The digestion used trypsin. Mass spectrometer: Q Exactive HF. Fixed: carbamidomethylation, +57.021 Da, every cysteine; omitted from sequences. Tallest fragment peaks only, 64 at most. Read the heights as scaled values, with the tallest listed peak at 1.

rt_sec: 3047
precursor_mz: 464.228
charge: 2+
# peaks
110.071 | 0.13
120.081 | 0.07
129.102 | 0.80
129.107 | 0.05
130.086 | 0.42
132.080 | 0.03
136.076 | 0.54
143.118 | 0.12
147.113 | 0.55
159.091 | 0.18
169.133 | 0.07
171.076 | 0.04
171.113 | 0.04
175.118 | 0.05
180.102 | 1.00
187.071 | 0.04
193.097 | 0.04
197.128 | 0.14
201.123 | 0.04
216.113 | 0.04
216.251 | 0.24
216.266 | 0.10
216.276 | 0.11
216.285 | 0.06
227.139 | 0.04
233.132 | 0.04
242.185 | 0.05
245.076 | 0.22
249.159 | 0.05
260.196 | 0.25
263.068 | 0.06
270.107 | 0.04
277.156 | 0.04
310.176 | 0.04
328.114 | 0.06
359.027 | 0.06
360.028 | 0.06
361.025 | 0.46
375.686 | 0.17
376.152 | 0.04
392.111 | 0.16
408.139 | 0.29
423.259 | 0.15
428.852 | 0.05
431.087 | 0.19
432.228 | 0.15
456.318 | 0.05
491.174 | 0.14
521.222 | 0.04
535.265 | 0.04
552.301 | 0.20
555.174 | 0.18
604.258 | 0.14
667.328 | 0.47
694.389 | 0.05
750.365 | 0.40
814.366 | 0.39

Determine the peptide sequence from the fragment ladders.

The neutral mass is 926.441 Da for the 2+ precursor at m/z 464.228.

y-ion ladder, read starting at the C-terminus, from H2O plus a proton (19.018):
y1 147.113: +128.095 = K
y2 260.196: +113.083 = L/I
y3 423.259: +163.063 = Y
y4 552.301: +129.042 = E
y5 667.328: +115.027 = D
y6 814.366: +147.038 = M(+15.99)
MH+ exceeds the last y ion by 113.08, corresponding to L/I

Peptide match LM(+15.99)DEYIK; calc. mass 926.442 Da. The masses do not tell L from I, so that choice is not read from the ladders.

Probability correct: 99%
Peak identities:
  129.102 y1-H2O
  130.086 y1-NH3
  136.076 imm Y
  147.113 y1
  197.128 b2-CH4SO
  233.132 a2
  242.185 y2-H2O
  260.196 y2
  376.152 b3
  392.111 M(+15.99)DE internal
  408.139 DEY internal
  423.259 y3
  432.228 precursor-CH4SO++
  521.222 DEYI internal
  552.301 y4
  555.174 M(+15.99)DEY internal
  604.258 b5-CH4SO
  667.328 y5
  750.365 y6-CH4SO
  814.366 y6